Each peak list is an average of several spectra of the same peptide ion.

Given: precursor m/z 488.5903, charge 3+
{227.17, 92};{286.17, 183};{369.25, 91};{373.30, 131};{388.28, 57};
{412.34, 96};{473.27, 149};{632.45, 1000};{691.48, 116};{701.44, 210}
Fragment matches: 632.45 = y6, 373.30 = y7++, 412.34 = b3-H2O, 701.44 = b6-H2O
Best candidate: KWDMTGLDAVSLK (60%)

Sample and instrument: Material from Zea mays was analysed. Precursors were fragmented using HCD. Low-resolution MS/MS; allow 0.5 m/z on fragment masses.